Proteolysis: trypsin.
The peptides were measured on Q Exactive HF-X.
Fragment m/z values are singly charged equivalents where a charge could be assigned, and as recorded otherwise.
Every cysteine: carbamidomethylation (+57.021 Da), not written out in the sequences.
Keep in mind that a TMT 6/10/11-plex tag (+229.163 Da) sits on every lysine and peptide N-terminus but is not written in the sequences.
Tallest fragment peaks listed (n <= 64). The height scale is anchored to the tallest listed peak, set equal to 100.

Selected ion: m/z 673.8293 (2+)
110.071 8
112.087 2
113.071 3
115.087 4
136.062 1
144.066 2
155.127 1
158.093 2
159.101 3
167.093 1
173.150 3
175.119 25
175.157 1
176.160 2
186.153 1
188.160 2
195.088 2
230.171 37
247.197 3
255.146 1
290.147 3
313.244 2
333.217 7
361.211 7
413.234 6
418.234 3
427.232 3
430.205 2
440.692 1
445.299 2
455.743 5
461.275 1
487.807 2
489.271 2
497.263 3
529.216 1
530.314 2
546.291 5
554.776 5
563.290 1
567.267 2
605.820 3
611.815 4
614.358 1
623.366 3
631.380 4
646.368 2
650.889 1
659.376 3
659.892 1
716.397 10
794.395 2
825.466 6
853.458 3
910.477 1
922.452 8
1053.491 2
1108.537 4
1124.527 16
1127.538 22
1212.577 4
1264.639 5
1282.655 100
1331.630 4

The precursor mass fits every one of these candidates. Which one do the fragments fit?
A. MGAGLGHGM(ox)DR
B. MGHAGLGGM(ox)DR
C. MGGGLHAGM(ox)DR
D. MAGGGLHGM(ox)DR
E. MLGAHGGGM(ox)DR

Best fit: A

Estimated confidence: confident
Fragment annotation: {"y1": 175.119, "y2": 290.147, "b1": 361.211, "b2": 418.234, "b3": 489.271, "b4": 546.291, "b5": 659.376, "b6": 716.397, "b7": 853.458, "b7++": 427.232, "b8": 910.477, "b8++": 455.743, "y1-NH3": 158.093, "y4-CH4SO": 430.205, "y5-CH4SO": 567.267, "y8-CH4SO": 794.395, "y10-CH4SO": 922.452, "b10-CH4SO": 1108.537, "a1": 333.217, "a3": 461.275, "a5": 631.380, "a7": 825.466, "H immonium": 110.071, "R-NH3 immonium": 112.087, "tag ion": 230.171}